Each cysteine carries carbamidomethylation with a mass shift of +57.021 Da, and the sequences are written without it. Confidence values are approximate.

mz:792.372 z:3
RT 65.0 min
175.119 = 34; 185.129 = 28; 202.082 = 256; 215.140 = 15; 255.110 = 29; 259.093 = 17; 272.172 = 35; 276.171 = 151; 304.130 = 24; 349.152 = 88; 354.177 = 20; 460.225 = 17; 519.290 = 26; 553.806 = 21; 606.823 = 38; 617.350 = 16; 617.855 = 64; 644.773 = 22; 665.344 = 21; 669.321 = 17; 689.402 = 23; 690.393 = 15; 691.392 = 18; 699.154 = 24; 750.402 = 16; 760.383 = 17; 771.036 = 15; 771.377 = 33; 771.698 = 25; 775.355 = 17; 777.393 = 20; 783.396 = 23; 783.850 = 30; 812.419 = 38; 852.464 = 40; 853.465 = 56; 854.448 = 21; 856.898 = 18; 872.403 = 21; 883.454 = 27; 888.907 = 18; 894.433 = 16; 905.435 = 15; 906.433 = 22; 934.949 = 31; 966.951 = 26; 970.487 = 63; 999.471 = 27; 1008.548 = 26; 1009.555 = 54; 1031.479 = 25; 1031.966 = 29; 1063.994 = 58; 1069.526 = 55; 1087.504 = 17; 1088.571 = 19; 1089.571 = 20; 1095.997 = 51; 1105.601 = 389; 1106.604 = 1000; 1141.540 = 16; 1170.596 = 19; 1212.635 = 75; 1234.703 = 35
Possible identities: not identified
Neutral mass: 2374.094 Da

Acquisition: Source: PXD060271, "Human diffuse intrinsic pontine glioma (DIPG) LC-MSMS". Taxonomy: Homo sapiens. Protease for the digest: trypsin. MS2 spectra: HCD, acquired on Q Exactive HF.